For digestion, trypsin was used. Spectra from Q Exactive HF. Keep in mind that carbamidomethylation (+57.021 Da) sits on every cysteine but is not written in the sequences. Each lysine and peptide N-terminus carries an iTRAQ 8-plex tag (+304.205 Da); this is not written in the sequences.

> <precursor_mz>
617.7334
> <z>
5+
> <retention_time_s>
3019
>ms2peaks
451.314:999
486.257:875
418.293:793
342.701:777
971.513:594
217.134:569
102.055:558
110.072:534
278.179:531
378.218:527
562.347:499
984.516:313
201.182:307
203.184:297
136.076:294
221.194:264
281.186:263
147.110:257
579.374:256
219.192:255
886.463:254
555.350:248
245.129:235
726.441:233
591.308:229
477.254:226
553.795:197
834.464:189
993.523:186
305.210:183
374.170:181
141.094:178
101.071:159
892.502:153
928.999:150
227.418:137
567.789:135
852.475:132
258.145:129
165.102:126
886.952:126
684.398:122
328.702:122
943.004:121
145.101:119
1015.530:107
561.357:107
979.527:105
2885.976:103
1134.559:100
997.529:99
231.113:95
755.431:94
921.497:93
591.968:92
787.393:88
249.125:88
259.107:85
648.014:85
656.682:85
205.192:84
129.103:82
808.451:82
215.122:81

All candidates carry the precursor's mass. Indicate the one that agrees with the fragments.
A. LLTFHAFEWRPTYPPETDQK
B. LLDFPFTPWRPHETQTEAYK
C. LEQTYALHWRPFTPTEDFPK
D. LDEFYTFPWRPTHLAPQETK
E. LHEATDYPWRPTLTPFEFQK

Answer: E (LHEATDYPWRPTLTPFEFQK).

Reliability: almost certain
Marked peaks: Q immonium = 101.071, E immonium = 102.055, H immonium = 110.072, Y immonium = 136.076, PF-CO internal = 217.134, PF internal = 245.129, b2 2+ = 278.179, cleaved tag = 305.210, b3 2+ = 342.701, PFE internal = 374.170, b4 2+ = 378.218, b1 = 418.293, y1 = 451.314, b6-H2O 2+ = 477.254, b6 2+ = 486.257, b2 = 555.350, y2-NH3 = 562.347, b7 2+ = 567.789, y2 = 579.374, b12 3+ = 591.308, b3 = 684.398, y3 = 726.441, b4 = 755.431, b10 2+ = 787.393, y11 2+ = 834.464, b12 2+ = 886.463, b13 2+ = 943.004, b6 = 971.513, b14-H2O 2+ = 984.516, b14 2+ = 993.523, b7 = 1134.559